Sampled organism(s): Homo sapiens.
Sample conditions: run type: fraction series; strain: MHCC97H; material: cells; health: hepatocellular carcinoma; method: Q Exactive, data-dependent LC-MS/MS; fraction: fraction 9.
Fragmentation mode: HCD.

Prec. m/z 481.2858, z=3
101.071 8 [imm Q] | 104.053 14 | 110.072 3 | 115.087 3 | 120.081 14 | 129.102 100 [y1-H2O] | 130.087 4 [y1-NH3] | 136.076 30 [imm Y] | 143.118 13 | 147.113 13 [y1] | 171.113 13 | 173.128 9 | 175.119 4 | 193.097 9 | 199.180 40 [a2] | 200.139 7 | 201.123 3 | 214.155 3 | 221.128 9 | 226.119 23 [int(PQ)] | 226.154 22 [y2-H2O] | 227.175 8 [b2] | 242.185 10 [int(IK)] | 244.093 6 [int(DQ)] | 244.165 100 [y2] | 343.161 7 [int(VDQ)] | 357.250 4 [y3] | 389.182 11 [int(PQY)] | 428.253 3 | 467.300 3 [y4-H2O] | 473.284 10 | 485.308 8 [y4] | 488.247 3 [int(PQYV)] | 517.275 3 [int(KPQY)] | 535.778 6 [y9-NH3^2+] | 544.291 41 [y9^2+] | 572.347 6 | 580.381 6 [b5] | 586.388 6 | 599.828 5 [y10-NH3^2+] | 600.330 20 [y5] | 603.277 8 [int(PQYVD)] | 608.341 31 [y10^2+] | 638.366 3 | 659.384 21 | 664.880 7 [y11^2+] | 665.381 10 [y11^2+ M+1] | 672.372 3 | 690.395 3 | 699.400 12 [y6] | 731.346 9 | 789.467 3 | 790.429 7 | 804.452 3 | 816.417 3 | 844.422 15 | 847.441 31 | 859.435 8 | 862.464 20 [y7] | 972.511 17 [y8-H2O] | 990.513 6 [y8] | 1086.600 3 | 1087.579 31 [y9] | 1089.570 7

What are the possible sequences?
IIKPQYVDQIPK
How sure: 0.99